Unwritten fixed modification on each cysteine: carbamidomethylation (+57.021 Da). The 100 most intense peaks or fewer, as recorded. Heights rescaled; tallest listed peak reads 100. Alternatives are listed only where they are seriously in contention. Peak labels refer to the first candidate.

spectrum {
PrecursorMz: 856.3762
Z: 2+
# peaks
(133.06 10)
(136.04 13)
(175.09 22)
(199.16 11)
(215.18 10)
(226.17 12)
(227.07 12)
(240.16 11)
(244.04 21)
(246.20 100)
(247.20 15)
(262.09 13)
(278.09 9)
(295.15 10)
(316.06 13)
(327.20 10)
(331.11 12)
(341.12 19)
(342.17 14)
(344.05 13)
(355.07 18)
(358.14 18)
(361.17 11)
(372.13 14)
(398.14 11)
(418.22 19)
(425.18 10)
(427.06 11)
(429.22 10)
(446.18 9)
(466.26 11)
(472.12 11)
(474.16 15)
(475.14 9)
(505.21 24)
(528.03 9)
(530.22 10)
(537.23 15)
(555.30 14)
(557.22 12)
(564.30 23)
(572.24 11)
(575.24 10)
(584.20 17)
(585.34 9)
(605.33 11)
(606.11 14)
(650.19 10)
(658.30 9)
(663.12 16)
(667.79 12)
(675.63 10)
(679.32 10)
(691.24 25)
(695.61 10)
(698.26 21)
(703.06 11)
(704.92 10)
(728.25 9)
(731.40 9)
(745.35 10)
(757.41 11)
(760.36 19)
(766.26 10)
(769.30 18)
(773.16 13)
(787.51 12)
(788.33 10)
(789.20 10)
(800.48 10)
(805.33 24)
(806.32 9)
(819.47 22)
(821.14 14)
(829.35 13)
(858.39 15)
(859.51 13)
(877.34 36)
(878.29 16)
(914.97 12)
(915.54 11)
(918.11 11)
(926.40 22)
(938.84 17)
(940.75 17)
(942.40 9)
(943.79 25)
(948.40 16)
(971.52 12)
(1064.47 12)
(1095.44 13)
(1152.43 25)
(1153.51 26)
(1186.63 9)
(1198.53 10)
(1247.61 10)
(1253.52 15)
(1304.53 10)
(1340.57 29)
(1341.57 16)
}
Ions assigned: 175.09 (y1), 246.20 (y2), 361.17 (y3), 418.22 (y4), 505.21 (y5), 691.24 (y6), 877.34 (y7), 948.40 (y8), 1095.44 (y9), 1152.43 (y10), 1253.52 (y11), 1340.57 (y12), 244.04 (b2), 372.13 (b3), 227.07 (b2-NH3), 355.07 (b3-NH3), 344.05 (a3 or y3-NH3), 878.29 (y7 M+1), 1341.57 (y12 M+1)
Shortlist: {"DQQSTGFAWWSGN(deam)AR": "high, 98%"}
Elemental formula: C75H102N22O25; Calculated monoisotopic mass: 1710.7386 Da; Precursor mass error: -0.5 ppm; Share of listed intensity explained: 30%; Protein: Photosystem II CP43 reaction center protein (psbC, Q118V6); Protein's organism: Trichodesmium erythraeum; Observed mass: 1710.738 Da; Order not shown by the fragments: D1-Q2

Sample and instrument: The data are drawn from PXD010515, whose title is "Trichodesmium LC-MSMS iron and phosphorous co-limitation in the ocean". The biological material was derived from Trichodesmium erythraeum IMS101. Sample conditions: strain: IMS101. Digest: trypsin. Acquisition was done on Orbitrap Fusion. Low-resolution MS/MS; allow 0.5 m/z on fragment masses.